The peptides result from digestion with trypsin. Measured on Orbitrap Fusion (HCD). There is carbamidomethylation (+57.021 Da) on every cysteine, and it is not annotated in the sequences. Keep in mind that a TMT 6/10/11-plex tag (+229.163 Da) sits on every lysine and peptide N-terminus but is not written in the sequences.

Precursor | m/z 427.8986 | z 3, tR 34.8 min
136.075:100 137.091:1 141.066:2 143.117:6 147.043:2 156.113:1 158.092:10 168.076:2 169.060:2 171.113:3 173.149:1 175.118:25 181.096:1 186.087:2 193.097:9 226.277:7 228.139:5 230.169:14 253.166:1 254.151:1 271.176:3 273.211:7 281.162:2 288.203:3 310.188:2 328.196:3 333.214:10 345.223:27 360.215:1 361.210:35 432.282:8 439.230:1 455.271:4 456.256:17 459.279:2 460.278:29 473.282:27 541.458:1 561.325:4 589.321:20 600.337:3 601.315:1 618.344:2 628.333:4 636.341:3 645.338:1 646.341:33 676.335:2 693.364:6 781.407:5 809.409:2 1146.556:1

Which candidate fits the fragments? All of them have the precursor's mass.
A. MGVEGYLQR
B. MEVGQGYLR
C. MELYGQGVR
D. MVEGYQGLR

Pick D, MVEGYQGLR. Series b and y, matched ions: 4 for A, 7 for B, 2 for C and 11 for D.

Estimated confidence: 99%
Ions assigned:
ion	m/z
Y immonium	136.075
b1	361.210
b4	646.341
b2	460.278
y4	473.282
y3	345.223
y1	175.118
b3	589.321
y4-NH3	456.256
tag ion	230.169
a1	333.214
y1-NH3	158.092
a2	432.282
y6	693.364
internal-GL-CO	143.117
a5	781.407
a3	561.325
b4-H2O	628.333
y4-H2O	455.271
y3-NH3	328.196
y5	636.341
internal-GL	171.113
y2-NH3	271.176
y2	288.203
internal-QG	186.087
y6-NH3	676.335
a4	618.344
b5	809.409